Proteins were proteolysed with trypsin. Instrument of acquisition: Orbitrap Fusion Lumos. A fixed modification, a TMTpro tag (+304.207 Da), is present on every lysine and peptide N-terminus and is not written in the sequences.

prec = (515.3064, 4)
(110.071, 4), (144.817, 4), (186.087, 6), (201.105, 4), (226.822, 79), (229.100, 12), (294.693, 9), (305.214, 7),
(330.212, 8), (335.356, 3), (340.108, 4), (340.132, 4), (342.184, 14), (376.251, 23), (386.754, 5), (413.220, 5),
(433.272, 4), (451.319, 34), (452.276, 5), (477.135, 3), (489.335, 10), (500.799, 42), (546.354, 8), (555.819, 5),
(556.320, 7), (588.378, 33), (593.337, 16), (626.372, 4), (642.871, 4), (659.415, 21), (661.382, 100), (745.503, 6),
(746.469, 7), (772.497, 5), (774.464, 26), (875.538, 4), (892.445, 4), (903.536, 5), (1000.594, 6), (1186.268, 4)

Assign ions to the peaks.
661.382 (b4), 500.799 (y6++), 451.319 (y1), 588.378 (y2), 774.464 (b5), 376.251 (b1), 659.415 (y3), 593.337 (y8++), 342.184 (int PML), 229.100 (int PM), 489.335 (b2), 294.693 (y2++), 546.354 (b3), 330.212 (y3++), 305.214 (whole tag), 556.320 (y7-NH3++), 746.469 (a5), 1000.594 (y6), 186.087 (int GQ), 413.220 (int PMLA), 772.497 (y4), 903.536 (y5), 452.276 (y5++), 386.754 (y4++), 201.105 (int PM-CO), 642.871 (y9++), 110.071 (immonium H)

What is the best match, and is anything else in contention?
{"AIGDIVGQPMLAHK": 0.99}

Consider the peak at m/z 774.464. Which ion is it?
The signal at m/z 774.464 is annotated b5: the first 5 residues (AIGDI), charge 1+.

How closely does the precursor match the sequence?
Calculated m/z 515.3061 implies an error of +0.6 ppm.